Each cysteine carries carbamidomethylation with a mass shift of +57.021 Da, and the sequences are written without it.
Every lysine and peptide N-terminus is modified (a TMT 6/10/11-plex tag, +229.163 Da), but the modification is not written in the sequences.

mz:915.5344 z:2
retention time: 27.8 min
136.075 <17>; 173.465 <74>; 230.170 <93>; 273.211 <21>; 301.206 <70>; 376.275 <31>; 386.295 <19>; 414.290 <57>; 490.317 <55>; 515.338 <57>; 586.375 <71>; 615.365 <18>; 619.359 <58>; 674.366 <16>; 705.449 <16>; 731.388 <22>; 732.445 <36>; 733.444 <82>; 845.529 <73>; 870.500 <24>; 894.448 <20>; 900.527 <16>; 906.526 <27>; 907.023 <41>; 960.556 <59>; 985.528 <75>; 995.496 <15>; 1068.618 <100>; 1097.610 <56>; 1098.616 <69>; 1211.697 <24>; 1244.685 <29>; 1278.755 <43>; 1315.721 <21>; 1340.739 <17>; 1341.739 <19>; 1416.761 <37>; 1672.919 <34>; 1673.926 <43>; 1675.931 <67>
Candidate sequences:
* AITAFHDLIENK | 90%
Molecular formula: C78[13C]8H138N18[15N]2O23; Calculated monoisotopic mass: 1829.0453 Da; Mass error: +4.9 ppm; Matched intensity: 72%; Backbone bonds with an ion: 11 of 11; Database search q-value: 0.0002; Precursor neutral mass: 1829.054 Da; Order taken from the database: none
Assigned peaks: 230.170 -> cleaved tag; 733.444 -> b_5; 985.528 -> b_7; 845.529 -> y_5; 586.375 -> b_4; 301.206 -> b_1; 1098.616 -> b_8; 960.556 -> y_6; 619.359 -> y_3; 515.338 -> b_3; 414.290 -> b_2; 1097.610 -> y_7; 490.317 -> y_2; 907.023 -> precursor-NH3++; 1416.761 -> y_10; 732.445 -> y_4; 376.275 -> y_1; 1244.685 -> y_8; 906.526 -> precursor-H2O++; 870.500 -> b_6; 1211.697 -> b_9; 1315.721 -> y_9; 273.211 -> a_1; 386.295 -> a_2; 1341.739 -> b_10 13C; 1340.739 -> b_10; 705.449 -> a_5

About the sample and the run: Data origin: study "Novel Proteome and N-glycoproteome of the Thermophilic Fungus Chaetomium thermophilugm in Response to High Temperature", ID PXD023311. Taxonomy: Thermochaetoides thermophila. Conditions of this sample: strain: CGMCC 3.17990; material: mycelium; medium: CCM medium; time: 3 days growth; temperature: 30, 50 and 55 °C mixed in one TMT set; fraction: 9. Digestion protease: trypsin. The mass spectrometer used was Q Exactive Plus, with HCD as the fragmentation method.